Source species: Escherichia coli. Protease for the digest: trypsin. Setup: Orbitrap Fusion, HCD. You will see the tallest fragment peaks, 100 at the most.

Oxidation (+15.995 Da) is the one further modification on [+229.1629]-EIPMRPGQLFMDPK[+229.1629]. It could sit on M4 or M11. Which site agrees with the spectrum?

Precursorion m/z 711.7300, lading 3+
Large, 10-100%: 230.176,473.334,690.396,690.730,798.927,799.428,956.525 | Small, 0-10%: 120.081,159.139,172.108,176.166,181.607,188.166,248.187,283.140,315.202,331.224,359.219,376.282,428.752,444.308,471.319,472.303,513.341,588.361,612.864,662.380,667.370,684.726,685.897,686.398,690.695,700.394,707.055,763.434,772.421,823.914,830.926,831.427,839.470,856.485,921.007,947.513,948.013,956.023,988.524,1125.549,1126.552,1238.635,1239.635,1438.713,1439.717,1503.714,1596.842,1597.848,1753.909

Supporting ion data: b5²⁺ at 428.752 and b5 at 856.485. Fit: M11, not M4. Site: M11. Peptide: [+229.1629]-EIPMRPGQLFM[+15.9949]DPK[+229.1629].

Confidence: confident
Explained peaks: imm(F) at 120.081; internal-PGQ at 283.140; a1 at 331.224; b1 at 359.219; y1 at 376.282; b5²⁺ at 428.752; a2 at 444.308; b2 at 472.303; y2 at 473.334; y3 at 588.361; prec-CH4SO³⁺ at 690.396; b4 at 700.394; b12²⁺ at 830.926; y12²⁺ at 831.427; b5-NH3 at 839.470; b5 at 856.485